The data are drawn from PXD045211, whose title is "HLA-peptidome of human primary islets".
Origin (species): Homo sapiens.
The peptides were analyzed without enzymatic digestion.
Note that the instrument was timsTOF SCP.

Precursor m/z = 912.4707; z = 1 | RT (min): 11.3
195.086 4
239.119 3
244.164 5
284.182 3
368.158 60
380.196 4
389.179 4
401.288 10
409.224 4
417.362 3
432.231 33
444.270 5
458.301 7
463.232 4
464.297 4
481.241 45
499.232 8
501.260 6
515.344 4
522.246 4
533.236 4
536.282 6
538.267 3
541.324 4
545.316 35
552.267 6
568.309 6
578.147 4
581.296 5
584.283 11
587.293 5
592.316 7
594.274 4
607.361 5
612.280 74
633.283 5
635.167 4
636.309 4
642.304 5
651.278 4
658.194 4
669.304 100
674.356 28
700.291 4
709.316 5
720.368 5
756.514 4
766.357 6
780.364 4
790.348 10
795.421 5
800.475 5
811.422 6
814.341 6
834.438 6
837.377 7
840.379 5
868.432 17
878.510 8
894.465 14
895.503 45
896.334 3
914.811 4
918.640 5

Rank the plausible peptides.
THEIMGPK (0.99)

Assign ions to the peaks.
669.304: b6, 612.280: b5, 368.158: b3, 481.241: b4, 545.316: y5, 432.231: y4, 674.356: y6, 894.465: parent-H2O, 584.283: a5, 811.422: y7, 766.357: b7, 244.164: y2, 651.278: b6-H2O, 463.232: b4-H2O, 594.274: b5-H2O, 380.196: internal HEI, 239.119: b2

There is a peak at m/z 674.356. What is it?
The annotation at m/z 674.356 is y6, which stands for the last 6 residues (EIMGPK), charge 1+.

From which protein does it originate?
Phosphatidylinositol-binding clathrin assembly protein (PICALM, Q13492), residues 31 to 38.